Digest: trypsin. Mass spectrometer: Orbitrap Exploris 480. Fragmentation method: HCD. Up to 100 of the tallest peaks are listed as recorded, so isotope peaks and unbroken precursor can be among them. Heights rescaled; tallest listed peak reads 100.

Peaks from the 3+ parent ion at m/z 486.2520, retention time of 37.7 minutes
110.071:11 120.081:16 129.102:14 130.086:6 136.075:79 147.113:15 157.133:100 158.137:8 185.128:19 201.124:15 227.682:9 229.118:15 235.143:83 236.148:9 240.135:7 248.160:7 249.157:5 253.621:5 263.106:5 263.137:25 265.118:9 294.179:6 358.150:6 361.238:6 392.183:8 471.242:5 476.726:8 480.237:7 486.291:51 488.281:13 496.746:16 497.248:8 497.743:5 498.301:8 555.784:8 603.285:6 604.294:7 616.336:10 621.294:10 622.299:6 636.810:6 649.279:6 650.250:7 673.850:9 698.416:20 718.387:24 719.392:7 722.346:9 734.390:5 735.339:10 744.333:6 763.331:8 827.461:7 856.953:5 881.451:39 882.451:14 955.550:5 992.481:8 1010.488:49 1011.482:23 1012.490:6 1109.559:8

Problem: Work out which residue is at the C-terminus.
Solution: K, that is, lysine.

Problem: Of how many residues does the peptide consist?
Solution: The peptide is 12 residues long.

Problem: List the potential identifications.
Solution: {"AIYVEYGYHITK": 0.99}

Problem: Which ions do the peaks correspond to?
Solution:
- a2+, 157.133
- internal YV-CO, 235.143
- imm. Y, 136.075
- y8+, 1010.488
- y7+, 881.451
- internal YV, 263.137
- y6+, 718.387
- b2+, 185.128
- y8-H2O++, 496.746
- internal VE, 229.118
- y1+, 147.113
- internal VE-CO, 201.124
- y1-H2O+, 129.102
- y7+ 13C, 882.451
- imm. H, 110.071
- internal YV-CO 13C, 236.148
- a2+ 13C, 158.137
- y9+, 1109.559
- y8-H2O+, 992.481
- internal YVE, 392.183
- y4+, 498.301
- y8-H2O++ 13C, 497.248
- y2+, 248.160
- y6+ 13C, 719.392
- y10++, 636.810
- y1-NH3+, 130.086
- internal GYH, 358.150
- y3+, 361.238